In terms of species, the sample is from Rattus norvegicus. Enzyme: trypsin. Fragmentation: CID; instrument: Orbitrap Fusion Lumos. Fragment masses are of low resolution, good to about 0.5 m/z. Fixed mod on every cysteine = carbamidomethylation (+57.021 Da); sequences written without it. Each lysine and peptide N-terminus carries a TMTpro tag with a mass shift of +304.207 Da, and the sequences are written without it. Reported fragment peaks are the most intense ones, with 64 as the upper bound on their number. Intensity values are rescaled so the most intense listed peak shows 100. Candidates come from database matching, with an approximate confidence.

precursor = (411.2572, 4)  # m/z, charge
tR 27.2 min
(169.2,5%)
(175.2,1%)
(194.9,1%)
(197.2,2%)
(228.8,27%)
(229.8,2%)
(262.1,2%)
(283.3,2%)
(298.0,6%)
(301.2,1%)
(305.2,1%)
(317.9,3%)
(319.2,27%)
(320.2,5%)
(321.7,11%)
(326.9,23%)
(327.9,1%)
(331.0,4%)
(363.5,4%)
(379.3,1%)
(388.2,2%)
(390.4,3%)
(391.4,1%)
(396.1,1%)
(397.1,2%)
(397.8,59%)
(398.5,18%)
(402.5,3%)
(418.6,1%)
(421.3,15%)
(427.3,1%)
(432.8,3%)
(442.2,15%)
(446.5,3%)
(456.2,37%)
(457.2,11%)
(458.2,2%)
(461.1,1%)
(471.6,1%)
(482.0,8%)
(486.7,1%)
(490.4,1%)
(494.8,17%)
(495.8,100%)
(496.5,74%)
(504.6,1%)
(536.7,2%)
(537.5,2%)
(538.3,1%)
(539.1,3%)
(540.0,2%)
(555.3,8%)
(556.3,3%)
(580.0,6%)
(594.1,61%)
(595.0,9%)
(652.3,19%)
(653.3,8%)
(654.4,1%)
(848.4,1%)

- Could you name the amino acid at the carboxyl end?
  Arginine, symbol R.

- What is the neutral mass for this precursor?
  1641.000 Da, i.e. (m/z − 1.00728) × 4.

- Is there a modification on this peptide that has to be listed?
  No, none.

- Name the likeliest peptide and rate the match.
  1. GKPVPVHGSR (99%)

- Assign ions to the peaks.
  228.8 = y4++; 319.2 = y3; 326.9 = y6++; 397.8 = b2++; 442.2 = b7+++; 446.5 = b3++; 456.2 = y4; 457.2 = y4 isotope; 495.8 = b4++; 555.3 = y5; 556.3 = y5 isotope; 594.1 = b6++; 652.3 = y6; 653.3 = y6 isotope

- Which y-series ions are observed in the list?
  y3, y4, y5 and y6.

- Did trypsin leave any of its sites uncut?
  Count: 0.

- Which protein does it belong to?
  2',3'-cyclic-nucleotide 3'-phosphodiesterase (Cnp, P13233), residues 400 to 409.